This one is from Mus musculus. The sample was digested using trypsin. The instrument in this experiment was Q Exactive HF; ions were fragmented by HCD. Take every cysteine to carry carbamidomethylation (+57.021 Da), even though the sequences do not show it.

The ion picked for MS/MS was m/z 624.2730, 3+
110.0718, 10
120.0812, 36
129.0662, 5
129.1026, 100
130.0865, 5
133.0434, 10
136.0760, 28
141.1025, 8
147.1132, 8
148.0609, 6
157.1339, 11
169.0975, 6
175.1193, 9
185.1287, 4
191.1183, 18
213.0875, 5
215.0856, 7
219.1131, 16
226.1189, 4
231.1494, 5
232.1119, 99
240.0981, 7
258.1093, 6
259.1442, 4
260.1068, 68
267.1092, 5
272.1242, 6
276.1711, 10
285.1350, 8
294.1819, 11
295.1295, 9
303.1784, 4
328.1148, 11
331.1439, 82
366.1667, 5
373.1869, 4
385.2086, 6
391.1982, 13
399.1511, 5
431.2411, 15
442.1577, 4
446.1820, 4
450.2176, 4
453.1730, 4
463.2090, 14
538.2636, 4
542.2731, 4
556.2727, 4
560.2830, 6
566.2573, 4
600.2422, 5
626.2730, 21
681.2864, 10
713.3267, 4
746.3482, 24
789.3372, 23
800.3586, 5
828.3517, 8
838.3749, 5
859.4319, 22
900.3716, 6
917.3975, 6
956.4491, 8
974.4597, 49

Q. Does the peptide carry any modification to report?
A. None to report.

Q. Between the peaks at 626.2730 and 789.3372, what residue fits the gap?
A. The residue matching the gap of 163.0642 is tyrosine (Y), residue mass 163.0633.

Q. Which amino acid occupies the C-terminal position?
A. Arginine (R)

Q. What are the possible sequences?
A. ALEQNPDDAQYYCQR
ID confidence: 99%
Other contenders: none close

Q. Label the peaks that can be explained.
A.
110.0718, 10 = none
120.0812, 36 = none
129.0662, 5 = none
129.1026, 100 = none
130.0865, 5 = none
133.0434, 10 = immonium C(cam)
136.0760, 28 = immonium Y
141.1025, 8 = none
147.1132, 8 = none
148.0609, 6 = none
157.1339, 11 = a2
169.0975, 6 = none
175.1193, 9 = y1
185.1287, 4 = b2
191.1183, 18 = none
213.0875, 5 = none
215.0856, 7 = none
219.1131, 16 = none
226.1189, 4 = none
231.1494, 5 = none
232.1119, 99 = none
240.0981, 7 = none
258.1093, 6 = none
259.1442, 4 = none
260.1068, 68 = none
267.1092, 5 = none
272.1242, 6 = none
276.1711, 10 = none
285.1350, 8 = none
294.1819, 11 = none
295.1295, 9 = none
303.1784, 4 = y2
328.1148, 11 = int PDD
331.1439, 82 = none
366.1667, 5 = none
373.1869, 4 = none
385.2086, 6 = none
391.1982, 13 = none
399.1511, 5 = int PDDA
431.2411, 15 = none
442.1577, 4 = int NPDD
446.1820, 4 = y3-NH3
450.2176, 4 = none
453.1730, 4 = none
463.2090, 14 = y3
538.2636, 4 = b5-H2O
542.2731, 4 = none
556.2727, 4 = b5
560.2830, 6 = none
566.2573, 4 = none
600.2422, 5 = none
626.2730, 21 = y4
681.2864, 10 = none
713.3267, 4 = none
746.3482, 24 = none
789.3372, 23 = y5
800.3586, 5 = none
828.3517, 8 = none
838.3749, 5 = none
859.4319, 22 = none
900.3716, 6 = none
917.3975, 6 = y6
956.4491, 8 = none
974.4597, 49 = none

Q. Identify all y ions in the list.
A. y1, y2, y3, y4, y5 and y6.

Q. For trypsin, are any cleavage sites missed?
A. Missed sites: 0.

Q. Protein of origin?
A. Protein SGT1 homolog (Sugt1, Q9CX34), residues 37 to 51.